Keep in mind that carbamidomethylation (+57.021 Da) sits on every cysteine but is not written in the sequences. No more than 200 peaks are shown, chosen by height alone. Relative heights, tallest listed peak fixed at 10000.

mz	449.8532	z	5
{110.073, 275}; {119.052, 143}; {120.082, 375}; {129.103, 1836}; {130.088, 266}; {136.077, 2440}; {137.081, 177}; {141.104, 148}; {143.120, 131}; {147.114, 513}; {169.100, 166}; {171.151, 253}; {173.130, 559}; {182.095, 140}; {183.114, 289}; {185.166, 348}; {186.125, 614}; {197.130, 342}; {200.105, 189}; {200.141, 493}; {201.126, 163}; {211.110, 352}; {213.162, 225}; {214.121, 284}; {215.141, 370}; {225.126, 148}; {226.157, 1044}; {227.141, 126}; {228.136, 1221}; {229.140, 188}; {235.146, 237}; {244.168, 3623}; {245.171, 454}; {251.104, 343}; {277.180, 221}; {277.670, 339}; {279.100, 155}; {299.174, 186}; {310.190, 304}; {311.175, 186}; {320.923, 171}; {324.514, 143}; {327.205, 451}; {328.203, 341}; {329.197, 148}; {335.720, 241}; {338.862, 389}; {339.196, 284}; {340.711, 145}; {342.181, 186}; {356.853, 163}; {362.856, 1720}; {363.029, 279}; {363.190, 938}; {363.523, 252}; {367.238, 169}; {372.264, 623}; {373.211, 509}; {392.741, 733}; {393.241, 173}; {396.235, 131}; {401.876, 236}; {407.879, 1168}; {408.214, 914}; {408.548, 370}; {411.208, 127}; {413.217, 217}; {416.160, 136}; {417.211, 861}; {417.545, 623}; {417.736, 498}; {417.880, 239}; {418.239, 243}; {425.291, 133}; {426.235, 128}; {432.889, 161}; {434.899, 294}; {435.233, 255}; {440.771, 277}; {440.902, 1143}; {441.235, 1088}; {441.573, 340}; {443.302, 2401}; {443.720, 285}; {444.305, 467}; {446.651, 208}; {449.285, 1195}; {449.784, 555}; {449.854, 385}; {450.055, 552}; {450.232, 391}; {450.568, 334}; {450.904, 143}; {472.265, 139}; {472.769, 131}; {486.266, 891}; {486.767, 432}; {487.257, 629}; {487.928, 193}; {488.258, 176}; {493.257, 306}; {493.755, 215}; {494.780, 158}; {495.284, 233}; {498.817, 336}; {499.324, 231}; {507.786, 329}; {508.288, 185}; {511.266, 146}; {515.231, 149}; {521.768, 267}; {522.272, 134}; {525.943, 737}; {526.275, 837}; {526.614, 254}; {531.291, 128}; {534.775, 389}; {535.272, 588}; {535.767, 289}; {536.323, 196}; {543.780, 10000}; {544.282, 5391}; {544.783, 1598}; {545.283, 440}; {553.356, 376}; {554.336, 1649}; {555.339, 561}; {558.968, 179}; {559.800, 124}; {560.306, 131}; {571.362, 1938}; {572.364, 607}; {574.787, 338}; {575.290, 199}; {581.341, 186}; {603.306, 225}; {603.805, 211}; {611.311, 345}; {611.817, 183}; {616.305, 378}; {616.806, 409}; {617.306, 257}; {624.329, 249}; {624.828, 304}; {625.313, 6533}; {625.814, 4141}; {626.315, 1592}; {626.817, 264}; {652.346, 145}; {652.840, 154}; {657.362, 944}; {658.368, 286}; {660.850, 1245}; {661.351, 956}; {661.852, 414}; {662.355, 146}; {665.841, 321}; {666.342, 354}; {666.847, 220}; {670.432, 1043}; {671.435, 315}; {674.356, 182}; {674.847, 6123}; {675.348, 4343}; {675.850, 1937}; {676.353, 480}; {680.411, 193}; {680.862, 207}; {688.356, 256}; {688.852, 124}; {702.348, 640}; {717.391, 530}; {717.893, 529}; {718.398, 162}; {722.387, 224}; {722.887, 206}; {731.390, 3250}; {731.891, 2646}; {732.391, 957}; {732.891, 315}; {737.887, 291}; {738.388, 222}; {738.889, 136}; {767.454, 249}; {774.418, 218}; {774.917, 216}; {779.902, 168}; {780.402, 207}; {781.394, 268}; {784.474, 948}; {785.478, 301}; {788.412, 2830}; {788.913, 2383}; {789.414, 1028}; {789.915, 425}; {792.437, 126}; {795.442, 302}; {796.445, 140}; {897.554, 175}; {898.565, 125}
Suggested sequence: TVRSSFRHDYVLNVQAKPK
Chance of being right: 99%
Modifications: none
Elemental formula: C100H161N31O28
Monoisotopic mass: 2244.2127 Da
Precursor error: +7.5 ppm
Share of listed intensity explained: 77%
Measured neutral mass: 2244.230 Da
Matched peaks:
m/z 110.073: H immonium
m/z 120.082: F immonium
m/z 129.103: y1-H2O
m/z 130.088: y1-NH3
m/z 136.077: Y immonium
m/z 137.081: Y immonium isotope
m/z 147.114: y1
m/z 173.130: a2
m/z 183.114: b2-H2O
m/z 185.166: int(VL-CO)
m/z 200.105: int(QA)
m/z 200.141: int(AK)
m/z 201.126: b2
m/z 213.162: int(VL)
m/z 214.121: b4-NH3++
m/z 226.157: y2-H2O
m/z 227.141: y2-NH3
m/z 228.136: int(LN)
m/z 229.140: int(LN) isotope
m/z 244.168: y2
m/z 245.171: y2 isotope
m/z 251.104: int(DY-CO)
m/z 277.670: y5-NH3++
m/z 279.100: int(DY)
m/z 299.174: int(VQA)
m/z 324.514: b8+++
m/z 327.205: y6-NH3++
m/z 328.203: int(QAK)
m/z 335.720: y6++
m/z 342.181: int(NVQ)
m/z 362.856: b9+++
m/z 363.190: b9+++ isotope
m/z 363.523: b9+++ 2nd isotope
m/z 372.264: y3
m/z 392.741: y7++
m/z 393.241: y7++ isotope
m/z 413.217: int(NVQA)
m/z 416.160: int(HDY)
m/z 417.211: b10+++
m/z 417.545: b10+++ isotope
m/z 417.736: b7++
m/z 417.880: b10+++ 2nd isotope
m/z 418.239: b7++ isotope
m/z 425.291: y4-H2O
m/z 440.771: y8-NH3++
m/z 443.302: y4
m/z 444.305: y4 isotope
m/z 449.854: p^5
m/z 450.055: p^5 isotope
m/z 486.266: b8++
m/z 486.767: b8++ isotope
m/z 487.928: b12+++
m/z 488.258: b12+++ isotope
m/z 498.817: y9++
m/z 515.231: int(HDYV)
m/z 525.943: b13+++
m/z 526.275: b13+++ isotope
m/z 526.614: b13+++ 2nd isotope
m/z 531.291: b5
m/z 534.775: b9-H2O++
m/z 535.272: b9-NH3++
m/z 543.780: b9++
m/z 544.282: b9++ isotope
m/z 544.783: b9++ 2nd isotope
m/z 545.283: b9++ 3rd isotope
m/z 554.336: y5-NH3
m/z 555.339: y5-NH3 isotope
m/z 558.968: b14+++
m/z 571.362: y5
m/z 572.364: y5 isotope
m/z 616.305: b10-H2O++
m/z 616.806: b10-H2O++ isotope
m/z 617.306: b10-H2O++ 2nd isotope
m/z 625.313: b10++
m/z 625.814: b10++ isotope
m/z 626.315: b10++ 2nd isotope
m/z 626.817: b10++ 3rd isotope
m/z 665.841: b11-H2O++
m/z 666.342: b11-H2O++ isotope
m/z 666.847: b11-H2O++ 2nd isotope
m/z 670.432: y6
m/z 671.435: y6 isotope
m/z 674.847: b11++
m/z 675.348: b11++ isotope
m/z 675.850: b11++ 2nd isotope
m/z 676.353: b11++ 3rd isotope
m/z 722.387: b12-H2O++
m/z 722.887: b12-H2O++ isotope
m/z 731.390: b12++
m/z 731.891: b12++ isotope
m/z 732.391: b12++ 2nd isotope
m/z 732.891: b12++ 3rd isotope
m/z 767.454: y7-NH3
m/z 779.902: b13-NH3++
m/z 780.402: b13-NH3++ isotope
m/z 784.474: y7
m/z 785.478: y7 isotope
m/z 788.412: b13++
m/z 788.913: b13++ isotope
m/z 789.414: b13++ 2nd isotope
m/z 789.915: b13++ 3rd isotope
m/z 897.554: y8
m/z 898.565: y8 isotope

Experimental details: This one is from Homo sapiens. Digestion: trypsin. The experiment used HCD for fragmentation.